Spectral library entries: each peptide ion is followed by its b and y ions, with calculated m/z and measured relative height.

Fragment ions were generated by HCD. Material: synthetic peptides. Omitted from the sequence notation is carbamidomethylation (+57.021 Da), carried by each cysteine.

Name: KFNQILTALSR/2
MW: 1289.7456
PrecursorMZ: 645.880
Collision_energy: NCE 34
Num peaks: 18
175.1190 93 y1
262.1510 11 y2
276.1707 18 b2
375.2350 18 y3
390.2136 9 b3
446.2722 20 y4
515.3082 4 b9++
518.2722 2 b4
547.3198 38 y5
631.3562 9 b5
660.4039 100 y6
744.4403 4 b6
773.4880 69 y7
901.5466 33 y8
916.5251 7 b8
1015.5895 76 y9
1029.6091 9 b9
1162.6578 53 y10

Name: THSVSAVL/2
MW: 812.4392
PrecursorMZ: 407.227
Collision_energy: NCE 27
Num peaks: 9
132.1019 86 y1
231.1703 10 y2
239.1139 12 b2
292.1454 2 b6++
326.1459 6 b3
425.2143 8 b4
512.2463 7 b5
583.2834 100 b6
682.3519 47 b7

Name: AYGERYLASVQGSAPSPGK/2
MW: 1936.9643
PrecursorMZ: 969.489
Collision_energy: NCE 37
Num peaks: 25
147.1128 14 y1
204.1343 27 y2
235.1077 2 b2
292.1292 2 b3
301.1870 100 y3
388.2191 13 y4
485.2718 18 y5
556.3090 5 y6
577.2729 6 b5
643.3409 4 y7
648.3226 2 b12++
700.3624 2 y8
740.3362 3 b6
759.4072 2 y15++
853.4203 6 b7
924.4574 9 b8
1011.4894 14 b9
1014.5214 2 y11
1085.5586 2 y12
1110.5579 13 b10
1238.6165 8 b11
1295.6378 6 b12
1382.6699 10 b13
1453.7070 14 b14
1637.7919 5 b16

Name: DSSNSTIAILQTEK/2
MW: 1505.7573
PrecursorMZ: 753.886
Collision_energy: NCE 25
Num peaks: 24
147.1128 6 y1
203.0663 11 b2
276.1554 5 y2
290.0983 2 b3
377.2031 20 y3
404.1412 8 b4
491.1732 16 b5
505.2617 25 y4
592.2209 6 b6
618.3457 55 y5
652.8564 3 y12++
696.3724 1 y13++
705.3050 8 b7
731.4298 34 y6
776.3421 9 b8
802.4669 100 y7
889.4261 8 b9
915.5510 43 y8
1002.5102 3 b10
1016.5986 30 y9
1103.6306 21 y10
1130.5688 1 b11
1217.6736 5 y11
1304.7056 2 y12

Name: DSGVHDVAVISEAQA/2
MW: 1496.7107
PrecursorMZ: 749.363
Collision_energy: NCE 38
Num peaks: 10
218.1135 23 y2
391.1774 8 b8++
440.7116 6 b9++
496.2150 16 b5
611.2420 40 b6
710.3104 47 b7
781.3475 100 b8
880.4159 97 b9
993.5000 22 b10
1080.5320 7 b11

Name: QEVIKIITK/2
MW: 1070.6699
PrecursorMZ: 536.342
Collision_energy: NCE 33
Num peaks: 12
147.1128 100 y1
248.1605 69 y2
258.1085 24 b2
357.1768 10 b3
361.2445 24 y3
407.7917 9 y7++
470.2609 6 b4
474.3286 30 y4
602.4236 38 y5
715.5076 35 y6
814.5760 31 y7
925.5717 8 b8

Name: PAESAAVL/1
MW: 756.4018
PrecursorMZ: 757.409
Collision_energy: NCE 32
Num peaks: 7
169.0972 35 b2
231.1703 3 y2
298.1397 95 b3
385.1718 38 b4
456.2089 40 b5
527.2460 100 b6
626.3144 22 b7

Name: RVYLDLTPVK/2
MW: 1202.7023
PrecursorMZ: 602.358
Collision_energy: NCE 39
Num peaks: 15
147.1128 34 y1
246.1812 11 y2
256.1768 2 b2
324.1792 2 b5++
343.2340 31 y3
419.2401 4 b3
431.2451 5 b7++
444.2816 2 y4
532.3242 8 b4
557.3657 2 y5
647.3511 100 b5
760.4352 30 b6
861.4828 45 b7
958.5356 2 b8
1057.6040 4 b9